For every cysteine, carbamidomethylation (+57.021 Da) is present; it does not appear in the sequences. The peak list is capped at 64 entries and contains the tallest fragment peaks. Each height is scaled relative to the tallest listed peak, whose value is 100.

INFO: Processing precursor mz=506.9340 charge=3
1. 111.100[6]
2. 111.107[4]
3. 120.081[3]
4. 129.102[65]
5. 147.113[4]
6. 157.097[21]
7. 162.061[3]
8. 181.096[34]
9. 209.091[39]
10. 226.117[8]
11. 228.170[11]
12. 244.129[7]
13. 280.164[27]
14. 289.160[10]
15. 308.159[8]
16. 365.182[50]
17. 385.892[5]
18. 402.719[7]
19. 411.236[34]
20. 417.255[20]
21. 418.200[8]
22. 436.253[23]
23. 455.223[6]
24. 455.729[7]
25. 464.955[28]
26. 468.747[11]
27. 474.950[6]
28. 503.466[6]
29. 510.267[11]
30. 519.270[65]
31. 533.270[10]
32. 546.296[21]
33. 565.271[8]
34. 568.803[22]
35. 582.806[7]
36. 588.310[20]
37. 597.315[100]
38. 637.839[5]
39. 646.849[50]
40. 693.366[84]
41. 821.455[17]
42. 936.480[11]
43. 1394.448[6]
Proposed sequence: EPVGVTDKFENRK (0.99)
Mods: none; Formula: C66H107N19O22; Precursor mass error: -2.4 ppm; Explained intensity: 75%; From protein: Interleukin-37 (IL37, Q9NZH6); Residues: 185-197; Species: Homo sapiens
Interpreted peaks:
120.081  immonium F
129.102  y1-H2O
147.113  y1
157.097  int VG
209.091  b2-H2O
244.129  int DK
308.159  b3-H2O
365.182  b4-H2O
402.719  y6-NH3²⁺
411.236  y6²⁺
417.255  y3
468.747  y7²⁺
510.267  y8-H2O²⁺
519.270  y8²⁺
546.296  y4
568.803  y9²⁺
588.310  y10-H2O²⁺
597.315  y10²⁺
637.839  y11-H2O²⁺
646.849  y11²⁺
693.366  y5
821.455  y6
936.480  y7

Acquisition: Sample: Homo sapiens. Fragment ions were generated by HCD.